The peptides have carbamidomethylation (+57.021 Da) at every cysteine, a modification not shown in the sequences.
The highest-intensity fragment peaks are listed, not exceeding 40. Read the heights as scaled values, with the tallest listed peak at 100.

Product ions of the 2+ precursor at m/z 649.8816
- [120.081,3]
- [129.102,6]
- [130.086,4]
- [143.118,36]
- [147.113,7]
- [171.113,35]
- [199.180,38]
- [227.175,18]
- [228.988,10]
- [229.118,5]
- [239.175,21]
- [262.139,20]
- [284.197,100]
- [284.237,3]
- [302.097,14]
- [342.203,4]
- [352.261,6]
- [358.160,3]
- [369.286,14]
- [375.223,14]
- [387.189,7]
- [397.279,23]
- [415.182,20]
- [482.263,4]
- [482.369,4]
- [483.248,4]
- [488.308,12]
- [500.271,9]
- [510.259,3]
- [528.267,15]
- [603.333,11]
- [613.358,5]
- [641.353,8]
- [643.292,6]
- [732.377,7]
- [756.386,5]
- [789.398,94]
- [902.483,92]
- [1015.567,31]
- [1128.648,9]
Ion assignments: y1-H2O (129.102); y1-NH3 (130.086); a2 (143.118); y1 (147.113); b2 (171.113); internal-LL-CO (199.180); internal-LL (227.175); internal-DL (229.118); y2 (262.139); b3 (284.197); internal-GED (302.097); internal-DLL (342.203); internal-EDL (358.160); a4 (369.286); y3 (375.223); b4 (397.279); internal-LGED (415.182); y4 (488.308); y5 (603.333); y6 (732.377); y7 (789.398); y8 (902.483); y9 (1015.567); y10 (1128.648)
Hits:
1. GLLILGEDLLDK (confidence 99%)
Precursor error: -0.5 ppm; Bond coverage: 10 of 11; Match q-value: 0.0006; Measured neutral mass: 1297.749 Da

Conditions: Experimental condition: organism: Metallosphaera javensis and Candidatus Micrarchaeota ARM-1; material: whole cells; treatment: co-culture with symbiont ARM-1. Digestion: trypsin. Data were collected with HCD fragmentation on Orbitrap Exploris 480.